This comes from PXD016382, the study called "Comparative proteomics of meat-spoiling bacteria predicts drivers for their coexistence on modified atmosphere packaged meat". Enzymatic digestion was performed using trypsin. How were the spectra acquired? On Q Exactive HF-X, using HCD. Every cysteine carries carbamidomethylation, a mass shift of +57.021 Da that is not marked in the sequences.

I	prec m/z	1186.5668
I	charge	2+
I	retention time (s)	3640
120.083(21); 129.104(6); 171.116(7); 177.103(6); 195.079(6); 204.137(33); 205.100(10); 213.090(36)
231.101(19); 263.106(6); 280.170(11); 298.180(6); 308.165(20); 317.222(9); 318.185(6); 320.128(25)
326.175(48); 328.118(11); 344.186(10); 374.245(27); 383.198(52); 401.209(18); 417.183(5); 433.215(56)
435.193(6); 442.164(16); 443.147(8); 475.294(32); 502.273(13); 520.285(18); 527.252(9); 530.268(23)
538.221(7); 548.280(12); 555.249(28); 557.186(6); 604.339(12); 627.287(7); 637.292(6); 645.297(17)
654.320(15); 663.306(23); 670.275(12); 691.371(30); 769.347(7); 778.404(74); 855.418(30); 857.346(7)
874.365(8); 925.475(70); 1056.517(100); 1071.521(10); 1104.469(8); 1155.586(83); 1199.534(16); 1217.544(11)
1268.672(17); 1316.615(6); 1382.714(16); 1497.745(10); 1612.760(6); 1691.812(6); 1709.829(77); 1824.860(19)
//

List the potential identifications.
ETLGFDPDDNIVMFSSETGLGK
Estimated confidence: 99%

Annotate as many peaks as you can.
1056.517 y10
1155.586 y11
1709.829 y16
778.404 y8
925.475 y9
433.215 internal-LGFD
383.198 b4-18
326.175 b3-18
213.090 b2-18
204.137 y2
475.294 y5
691.371 y7
855.418 y16^2+
555.249 internal-PDDNI
374.245 y4
320.128 internal-GFD
663.306 b6
530.268 b5-18
120.083 F immonium
231.101 b2
1824.860 y17
401.209 b4
520.285 a5
1268.672 y12
645.297 b6-18
442.164 internal-PDDN
1199.534 b11-18
1382.714 y13
654.320 internal-PDDNIV
604.339 y6
548.280 b5
328.118 internal-DPD
1217.544 b11
1071.521 y20^2+
344.186 b3
1497.745 y14
205.100 internal-GF
317.222 y3
1104.469 b10
443.147 internal-DPDD
171.116 internal-LG
1612.760 y15
177.103 internal-GF-28
1316.615 b12
263.106 internal-FD
318.185 internal-LGF
129.104 y1-18
1691.812 y16-18
417.183 internal-GFDP

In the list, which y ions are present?
y2, y3, y4, y5, y6, y7, y8, y9, y10, y11, y12, y13, y14, y15, y16, y17 and y20.

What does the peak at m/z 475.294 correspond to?
m/z 475.294 = y5; the last 5 residues (TGLGK), charge 1+.